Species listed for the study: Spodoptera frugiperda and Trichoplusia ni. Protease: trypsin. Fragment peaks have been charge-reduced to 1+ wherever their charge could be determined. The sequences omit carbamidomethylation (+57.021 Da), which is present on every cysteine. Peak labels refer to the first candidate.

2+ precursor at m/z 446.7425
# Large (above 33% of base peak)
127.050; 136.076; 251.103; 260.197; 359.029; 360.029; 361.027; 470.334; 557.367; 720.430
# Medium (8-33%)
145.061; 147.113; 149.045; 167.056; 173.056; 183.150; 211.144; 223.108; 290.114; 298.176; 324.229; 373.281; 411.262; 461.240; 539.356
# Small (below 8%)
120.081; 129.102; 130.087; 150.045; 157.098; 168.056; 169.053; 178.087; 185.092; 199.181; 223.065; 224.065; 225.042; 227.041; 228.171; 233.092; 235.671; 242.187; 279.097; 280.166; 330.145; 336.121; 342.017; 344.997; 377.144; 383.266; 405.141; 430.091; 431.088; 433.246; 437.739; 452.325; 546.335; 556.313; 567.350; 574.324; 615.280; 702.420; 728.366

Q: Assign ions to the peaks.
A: y(1) +K = 147.113 | y(2) +L = 260.197 | y(3) +L = 373.281 | y(4) +P = 470.334 | y(4)(2+) = 235.671 | y(5) +S = 557.367 | y(6) +Y = 720.430 | b(2) +GD = 173.056 | b(3) +Y = 336.121 | y(1)-H2O = 129.102 | y(1)-NH3 = 130.087 | y(2)-H2O = 242.187 | y(4)-H2O = 452.325 | y(5)-H2O = 539.356 | y(6)-H2O = 702.420 | b(4)-H2O = 405.141 | b(6)-H2O = 615.280 | b(7)-H2O = 728.366 | a(2) = 145.061 | precursor-H2O(2+) = 437.739 | SP-CO internal = 157.098 | PL-CO internal = 183.150 | SP internal = 185.092 | PL internal = 211.144 | YS-CO internal = 223.108 | YS-H2O internal = 233.092 | YS internal = 251.103 | DY internal = 279.097 | SPL-H2O internal = 280.166 | SPL internal = 298.176 | PLL internal = 324.229 | SPLL internal = 411.262 | YSPL internal = 461.240 | imm. Y = 136.076

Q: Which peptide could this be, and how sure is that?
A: GDYSPLLK [99%]

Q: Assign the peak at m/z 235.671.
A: The ion y(4)(2+) accounts for m/z 235.671: the last 4 residues (PLLK), charge 2+.

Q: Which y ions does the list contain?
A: y1, y2, y3, y4, y5 and y6.

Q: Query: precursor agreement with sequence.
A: Against the calculated m/z of 446.7424, the error is +0.3 ppm.